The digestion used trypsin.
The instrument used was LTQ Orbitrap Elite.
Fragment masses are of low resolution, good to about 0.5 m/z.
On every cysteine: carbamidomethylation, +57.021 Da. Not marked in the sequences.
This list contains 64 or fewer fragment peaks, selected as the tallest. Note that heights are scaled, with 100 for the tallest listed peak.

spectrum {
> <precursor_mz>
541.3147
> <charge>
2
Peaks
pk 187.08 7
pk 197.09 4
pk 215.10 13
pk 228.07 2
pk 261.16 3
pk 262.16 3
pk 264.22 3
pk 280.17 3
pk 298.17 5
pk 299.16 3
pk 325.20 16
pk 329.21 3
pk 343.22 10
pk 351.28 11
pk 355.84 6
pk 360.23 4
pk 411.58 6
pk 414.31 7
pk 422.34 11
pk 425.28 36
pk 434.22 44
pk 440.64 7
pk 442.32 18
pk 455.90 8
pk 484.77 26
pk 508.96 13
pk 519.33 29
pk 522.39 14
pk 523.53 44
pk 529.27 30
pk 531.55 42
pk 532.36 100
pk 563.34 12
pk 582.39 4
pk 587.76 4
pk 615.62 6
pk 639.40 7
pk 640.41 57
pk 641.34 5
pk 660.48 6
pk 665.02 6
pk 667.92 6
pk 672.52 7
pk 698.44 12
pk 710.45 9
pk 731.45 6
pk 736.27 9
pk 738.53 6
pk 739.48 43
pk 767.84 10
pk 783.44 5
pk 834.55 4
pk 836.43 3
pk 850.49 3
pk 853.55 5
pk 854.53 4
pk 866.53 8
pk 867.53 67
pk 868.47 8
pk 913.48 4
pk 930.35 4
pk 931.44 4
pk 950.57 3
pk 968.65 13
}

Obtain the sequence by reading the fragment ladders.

For the precursor at m/z 541.3147 in charge state 2+, the neutral mass is 1080.615 Da.

The y ladder begins at 19.018 (water plus a proton) and is read from the C-terminus:
y2 264.22: +245.20 = possibly M + N (order not shown)
y3 351.28: +87.06 = S
y4 422.34: +71.06 = A
y6 640.41: +218.07 = possibly A + F, or A + M(+15.99), or M + S (order not shown)
y7 739.48: +99.07 = V
y8 867.53: +128.05 = K/Q
y9 968.65: +101.12 = T
Last y ion to whole peptide (MH+): 112.97 = L/I

b ladder (N-terminus first), start = proton (1.007):
b2 215.10: +214.09 = possibly D + V, or L/I + T (order not shown)
b3 343.22: +128.12 = K/Q
b4 442.32: +99.10 = V
b5 529.27: +86.95 = S
b6 660.48: +131.21 = M
b7 731.45: +70.97 = A
Delta mass, final b ion to full peptide (MH+ minus water): 332.16 = a gap, left open

Sequence with mass gaps: LT(K/Q)VSMAS<245.20>. L is written for L/I.

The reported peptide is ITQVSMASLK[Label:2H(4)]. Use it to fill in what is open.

Gap 245.20 -> LK[Label:2H(4)] (245.204)
Total: 1080.615 Da calculated, 1080.615 Da from the precursor.

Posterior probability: 0.99
Peak annotations:
mz,ion
197.09,b2-H2O
215.10,b2
264.22,y2
325.20,b3-H2O
343.22,b3
351.28,y3
414.31,a4
422.34,y4
425.28,b4-NH3
434.22,y8^2+
442.32,b4
484.77,y9^2+
529.27,b5
532.36,precursor-H2O^2+
640.41,y6
641.34,y6 isotope
660.48,b6
731.45,b7
739.48,y7
850.49,y8-NH3
867.53,y8
868.47,y8 isotope
913.48,b9-H2O
950.57,y9-H2O
968.65,y9